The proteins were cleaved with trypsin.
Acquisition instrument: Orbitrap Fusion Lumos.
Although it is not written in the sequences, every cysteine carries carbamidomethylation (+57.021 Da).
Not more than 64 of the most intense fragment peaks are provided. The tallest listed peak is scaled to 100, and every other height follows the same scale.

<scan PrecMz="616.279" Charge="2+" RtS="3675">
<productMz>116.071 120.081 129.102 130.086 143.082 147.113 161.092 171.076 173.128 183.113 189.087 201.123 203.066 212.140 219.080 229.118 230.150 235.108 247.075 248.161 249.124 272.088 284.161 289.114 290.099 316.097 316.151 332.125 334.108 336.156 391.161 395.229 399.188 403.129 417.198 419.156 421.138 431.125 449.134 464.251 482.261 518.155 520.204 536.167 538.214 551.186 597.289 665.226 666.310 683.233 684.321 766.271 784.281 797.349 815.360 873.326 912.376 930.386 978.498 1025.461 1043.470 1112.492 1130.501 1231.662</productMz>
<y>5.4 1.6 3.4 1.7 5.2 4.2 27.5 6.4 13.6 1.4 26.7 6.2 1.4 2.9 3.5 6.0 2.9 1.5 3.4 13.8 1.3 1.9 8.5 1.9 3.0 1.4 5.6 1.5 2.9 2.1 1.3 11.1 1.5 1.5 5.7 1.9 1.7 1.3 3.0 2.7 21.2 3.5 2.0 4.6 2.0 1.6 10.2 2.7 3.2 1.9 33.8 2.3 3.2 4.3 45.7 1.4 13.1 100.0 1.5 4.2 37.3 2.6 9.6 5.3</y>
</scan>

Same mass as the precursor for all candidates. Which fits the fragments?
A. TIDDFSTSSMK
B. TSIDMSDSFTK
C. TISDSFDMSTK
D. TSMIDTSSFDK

B, peptide TSIDMSDSFTK.

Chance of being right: 99%
Peaks accounted for: 147.11 -> y1, 248.16 -> y2, 395.23 -> y3, 482.26 -> y4, 597.29 -> y5, 684.32 -> y6, 815.36 -> y7, 930.39 -> y8, 1043.47 -> y9, 1130.50 -> y10, 189.09 -> b2, 417.20 -> b4, 129.10 -> y1-H2O, 130.09 -> y1-NH3, 230.15 -> y2-H2O, 464.25 -> y4-H2O, 666.31 -> y6-H2O, 797.35 -> y7-H2O, 912.38 -> y8-H2O, 1025.46 -> y9-H2O, 1112.49 -> y10-H2O, 171.08 -> b2-H2O, 284.16 -> b3-H2O, 399.19 -> b4-H2O, 161.09 -> a2, 173.13 -> internal-SI-CO, 183.11 -> internal-SI-H2O, 201.12 -> internal-SI, 203.07 -> internal-SD, 219.08 -> internal-MS, 229.12 -> internal-ID, 235.11 -> internal-SF, 247.08 -> internal-DM, 249.12 -> internal-FT, 272.09 -> internal-SDS-H2O, 290.10 -> internal-SDS, 316.10 -> internal-DMS-H2O, 316.15 -> internal-SID, 334.11 -> internal-DMS, 336.16 -> internal-SFT, 421.14 -> internal-MSDS, 449.13 -> internal-DMSD, 120.08 -> immonium F